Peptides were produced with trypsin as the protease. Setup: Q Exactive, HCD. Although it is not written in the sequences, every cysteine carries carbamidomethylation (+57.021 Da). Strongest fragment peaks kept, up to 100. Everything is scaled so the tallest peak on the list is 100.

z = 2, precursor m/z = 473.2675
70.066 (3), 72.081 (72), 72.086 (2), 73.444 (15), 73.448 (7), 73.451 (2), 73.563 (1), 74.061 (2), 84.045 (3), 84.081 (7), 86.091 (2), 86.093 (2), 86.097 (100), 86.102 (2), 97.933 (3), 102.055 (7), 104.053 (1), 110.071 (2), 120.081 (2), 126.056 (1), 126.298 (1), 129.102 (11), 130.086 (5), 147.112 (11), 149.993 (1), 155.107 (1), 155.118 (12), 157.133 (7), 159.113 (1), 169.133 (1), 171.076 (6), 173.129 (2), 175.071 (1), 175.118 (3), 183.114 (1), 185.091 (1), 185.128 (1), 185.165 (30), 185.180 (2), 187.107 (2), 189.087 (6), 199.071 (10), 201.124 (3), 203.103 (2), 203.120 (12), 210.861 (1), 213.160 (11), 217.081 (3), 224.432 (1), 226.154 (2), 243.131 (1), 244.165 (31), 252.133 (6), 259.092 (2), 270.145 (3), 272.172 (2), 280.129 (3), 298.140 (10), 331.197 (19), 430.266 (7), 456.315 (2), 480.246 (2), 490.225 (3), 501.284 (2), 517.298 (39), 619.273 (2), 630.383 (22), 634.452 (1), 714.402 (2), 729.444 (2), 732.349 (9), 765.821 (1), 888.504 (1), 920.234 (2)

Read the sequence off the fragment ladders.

Precursor record: m/z 473.2675 | charge 2+ | neutral mass 944.520 Da.

Start at 19.018 (water plus a proton) and follow the y series from the C-terminus:
y1 147.112: +128.094 = K
y2 244.165: +97.053 = P
y3 331.197: +87.032 = S
y4 430.266: +99.069 = V
y5 517.298: +87.032 = S
y6 630.383: +113.085 = L/I
y7 729.444: +99.061 = V
Delta (MH+ - last y): 216.08 = possibly D + T, or E + S (order not shown)

That gives <gap 216.08>VLSVSPK; these steps do not settle the rest. L is written for L/I.

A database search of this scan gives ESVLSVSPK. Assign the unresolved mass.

216.08 = ES (calculated 216.075)
Total: 944.518 Da calculated, 944.520 Da from the precursor.

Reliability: 99%
Peak identities: Imm-P 70.066, Imm-V 72.081, Imm-E-H2O 84.045, Imm-K-NH3 84.081, Imm-L/I 86.097, a(1)+ 102.055, y(1)-H2O+ 129.102, y(1)-NH3+ 130.086, y(1)+ 147.112, int SV-CO 159.113, int LS-CO 173.129, int LS-H2O 183.114, int SP 185.091, int VL-CO 185.165, int SV 187.107, a(2)+ 189.087, b(2)-H2O+ 199.071, int LS 201.124, int VL 213.160, b(2)+ 217.081, y(2)-H2O+ 226.154, y(2)+ 244.165, b(3)-H2O+ 298.140, y(3)+ 331.197, y(4)+ 430.266, y(5)+ 517.298, y(6)+ 630.383, y(7)+ 729.444